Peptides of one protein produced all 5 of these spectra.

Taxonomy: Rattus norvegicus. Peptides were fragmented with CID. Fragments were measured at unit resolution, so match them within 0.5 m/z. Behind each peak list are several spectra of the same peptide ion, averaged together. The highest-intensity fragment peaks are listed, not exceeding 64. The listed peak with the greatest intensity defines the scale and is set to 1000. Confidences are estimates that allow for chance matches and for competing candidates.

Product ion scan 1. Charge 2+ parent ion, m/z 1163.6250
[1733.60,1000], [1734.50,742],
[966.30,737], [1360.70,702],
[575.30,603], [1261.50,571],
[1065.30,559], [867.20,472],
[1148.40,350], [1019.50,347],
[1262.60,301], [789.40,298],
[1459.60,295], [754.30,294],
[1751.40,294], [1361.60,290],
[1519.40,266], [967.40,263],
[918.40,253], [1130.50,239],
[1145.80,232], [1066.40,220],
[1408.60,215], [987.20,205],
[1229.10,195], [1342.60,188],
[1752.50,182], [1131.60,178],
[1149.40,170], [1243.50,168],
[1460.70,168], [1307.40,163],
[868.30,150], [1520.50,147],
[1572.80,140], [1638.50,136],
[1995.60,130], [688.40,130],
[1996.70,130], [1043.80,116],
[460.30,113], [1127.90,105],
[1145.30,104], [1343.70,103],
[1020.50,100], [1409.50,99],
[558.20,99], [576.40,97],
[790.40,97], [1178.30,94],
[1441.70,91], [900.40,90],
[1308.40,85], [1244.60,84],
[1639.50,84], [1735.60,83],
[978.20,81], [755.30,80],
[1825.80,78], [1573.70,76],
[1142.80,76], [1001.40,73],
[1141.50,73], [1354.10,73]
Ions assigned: y4 (460.30), y5 +D (575.30), y6 +L (688.40), y7 +T (789.40), y8 +E (918.40), y9 +T (1019.50), y10 +E (1148.40), y11 +L (1261.50), y12 +V (1360.70), y13 +V (1459.60), y14 +L (1572.80), y17 +GPV (1825.80), y18^2 +F (987.20), y19^2 +I (1043.80), b5 (558.20), b7 +PV (754.30), b8 +L (867.20), b9 +V (966.30), b10 +V (1065.30), b11 +L (1178.30), b12 +E (1307.40), b13 +T (1408.60), b15 +ET (1638.50), y8-H2O (900.40), y9-H2O (1001.40), y10-H2O (1130.50), y11-H2O (1243.50), y12-H2O (1342.60), y13-H2O (1441.70), y5 13C (576.40), b7 13C (755.30), y7 13C (790.40), b8 13C (868.30), b9 13C (967.40), y9 13C (1020.50), b10 13C (1066.40), y10-H2O 13C (1131.60), y10 13C (1149.40), y11-H2O 13C (1244.60), y11 13C (1262.60), b12 13C (1308.40), y12-H2O 13C (1343.70), y12 13C (1361.60), b13 13C (1409.50), y13 13C (1460.70), y14 13C (1573.70), b15 13C (1639.50)
Hits:
1. E[-18.0106]EIFGPVLVVLETETLDEAIK (prob. 0.99)

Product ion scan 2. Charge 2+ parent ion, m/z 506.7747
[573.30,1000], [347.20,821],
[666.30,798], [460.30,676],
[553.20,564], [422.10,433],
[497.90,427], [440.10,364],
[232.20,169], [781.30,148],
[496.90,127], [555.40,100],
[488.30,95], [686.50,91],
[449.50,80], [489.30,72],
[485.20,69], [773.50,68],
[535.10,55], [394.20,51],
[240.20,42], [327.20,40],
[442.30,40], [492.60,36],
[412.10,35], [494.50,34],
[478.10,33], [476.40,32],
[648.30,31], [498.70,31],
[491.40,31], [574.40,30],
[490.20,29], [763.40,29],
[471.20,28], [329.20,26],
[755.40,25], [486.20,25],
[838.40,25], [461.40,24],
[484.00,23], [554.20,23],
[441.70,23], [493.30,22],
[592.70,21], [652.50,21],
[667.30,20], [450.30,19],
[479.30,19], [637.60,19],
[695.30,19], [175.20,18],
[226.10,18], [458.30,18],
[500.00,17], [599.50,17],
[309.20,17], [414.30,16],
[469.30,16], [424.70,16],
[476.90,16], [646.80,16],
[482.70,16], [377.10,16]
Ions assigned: y2 +GR (232.20), y3 +D (347.20), y4 +L (460.30), y5 +L (573.30), y6 +I (686.50), y7 +S (773.50), b3 +E[-18.0106]GA (240.20), b4 +S (327.20), b5 +I (440.10), b6 +L (553.20), b7 +L (666.30), b8 +D (781.30), b9 +G (838.40), y3-H2O (329.20), y5-H2O (555.40), y7-H2O (755.40), b7-H2O (648.30), b8-H2O (763.40), p-H2O^2 (497.90), y4 13C (461.40), b6 13C (554.20), y5 13C (574.40), b7 13C (667.30)
Hits:
1. E[-18.0106]GASILLDGR (prob. 0.99)

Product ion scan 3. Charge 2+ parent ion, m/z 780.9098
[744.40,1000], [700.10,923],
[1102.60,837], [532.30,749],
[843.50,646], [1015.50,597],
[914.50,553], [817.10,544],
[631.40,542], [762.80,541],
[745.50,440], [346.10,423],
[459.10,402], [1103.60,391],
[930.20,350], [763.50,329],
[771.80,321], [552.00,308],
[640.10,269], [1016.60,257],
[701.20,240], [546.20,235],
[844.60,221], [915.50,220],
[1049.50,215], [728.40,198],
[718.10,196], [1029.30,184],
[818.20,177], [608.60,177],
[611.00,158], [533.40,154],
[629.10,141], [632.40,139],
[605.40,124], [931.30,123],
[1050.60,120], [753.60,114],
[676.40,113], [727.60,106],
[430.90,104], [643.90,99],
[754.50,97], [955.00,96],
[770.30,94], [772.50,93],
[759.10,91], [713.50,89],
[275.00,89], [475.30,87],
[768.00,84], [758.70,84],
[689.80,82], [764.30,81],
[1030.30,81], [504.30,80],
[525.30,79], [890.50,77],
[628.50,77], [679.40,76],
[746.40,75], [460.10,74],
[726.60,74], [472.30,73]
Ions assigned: y4 (475.30), y5 +G (532.30), y6 +V (631.40), y7 +L (744.40), y8 +V (843.50), y9 +A (914.50), y10 +T (1015.50), y11 +S (1102.60), y11^2 (552.00), y12^2 +L (608.60), y13^2 +A (643.90), b2 +C[+39.9949]M (275.00), b4 +AL (459.10), b5 +S (546.20), b7 +TA (718.10), b8 +V (817.10), b9 +L (930.20), b10 +V (1029.30), y7-H2O (726.60), b6-H2O (629.10), y3 or b3 (346.10), p-H2O^2 (771.80), b4 13C (460.10), y5 13C (533.40), y6 13C (632.40), y7 13C (745.50), b8 13C (818.20), y8 13C (844.60), y9 13C (915.50), b9 13C (931.30), y10 13C (1016.60), b10 13C (1030.30), y11 13C (1103.60)
Hits:
1. C[+39.9949]MALSTAVLVGEAKK (prob. 0.99)

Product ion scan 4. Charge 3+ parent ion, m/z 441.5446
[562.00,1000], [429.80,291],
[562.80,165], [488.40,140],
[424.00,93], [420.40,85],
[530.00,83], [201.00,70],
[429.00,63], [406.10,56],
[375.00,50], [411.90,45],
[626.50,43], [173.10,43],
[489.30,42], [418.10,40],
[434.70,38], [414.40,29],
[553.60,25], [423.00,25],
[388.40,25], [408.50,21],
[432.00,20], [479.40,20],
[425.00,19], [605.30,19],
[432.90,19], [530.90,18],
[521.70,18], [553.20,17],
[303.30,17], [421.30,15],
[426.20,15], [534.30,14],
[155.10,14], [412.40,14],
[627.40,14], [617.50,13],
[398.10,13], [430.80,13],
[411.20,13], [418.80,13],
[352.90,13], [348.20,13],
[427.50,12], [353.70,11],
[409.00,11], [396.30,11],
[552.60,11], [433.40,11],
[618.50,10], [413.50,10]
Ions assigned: y7^2 (388.40), y8^2 +A (424.00), y9^2 +E (488.40), y10^2 +M[+15.9949] (562.00), y11^2 +E (626.50), b2 +AE (201.00), b5-H2O (530.00), a2 (173.10), b5-H2O 13C (530.90)
Hits:
1. AEM[+15.9949]EAAVAAC[+57.0215]KR (prob. 0.99)

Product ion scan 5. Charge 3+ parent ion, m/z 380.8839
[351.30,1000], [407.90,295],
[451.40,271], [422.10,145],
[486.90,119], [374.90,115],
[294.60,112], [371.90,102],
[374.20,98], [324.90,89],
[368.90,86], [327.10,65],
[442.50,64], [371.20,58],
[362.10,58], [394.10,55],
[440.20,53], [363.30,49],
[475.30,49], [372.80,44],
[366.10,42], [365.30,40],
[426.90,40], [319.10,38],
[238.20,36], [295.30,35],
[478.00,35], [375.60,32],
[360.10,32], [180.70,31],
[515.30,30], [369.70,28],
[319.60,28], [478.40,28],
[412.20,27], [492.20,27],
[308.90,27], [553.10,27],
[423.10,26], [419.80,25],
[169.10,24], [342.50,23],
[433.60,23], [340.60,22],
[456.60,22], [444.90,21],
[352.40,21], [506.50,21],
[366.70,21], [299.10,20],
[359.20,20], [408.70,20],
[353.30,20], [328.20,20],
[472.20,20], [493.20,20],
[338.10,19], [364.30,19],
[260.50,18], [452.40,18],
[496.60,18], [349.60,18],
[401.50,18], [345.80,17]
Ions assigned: y4 (475.30), y5^2 +L (294.60), y6^2 +L (351.30), y7^2 +I (407.90), y8^2 +S (451.40), y9^2 +A (486.90), b2 +E[-18.0106]G (169.10), b4 +AS (327.10), b5 +I (440.20), b5-H2O (422.10), b7-H2O^2 or y9^3 (324.90), p-H2O^3 (374.90), b5-H2O 13C (423.10)
Hits:
1. E[-18.0106]GASILLDGRK (prob. 0.99)

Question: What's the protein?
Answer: Methylmalonate-semialdehyde/malonate-semialdehyde dehydrogenase [acylating], mitochondrial (Aldh6a1, Q02253).

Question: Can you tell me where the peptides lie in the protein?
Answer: AEMEAAVAACKR (77-88), CMALSTAVLVGEAKK (317-331), EGASILLDGR (377-386), EGASILLDGRK (377-387), EEIFGPVLVVLETETLDEAIK (416-436).

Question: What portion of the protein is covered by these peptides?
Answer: The peptides include 59 of the 535 residues of the protein (11%).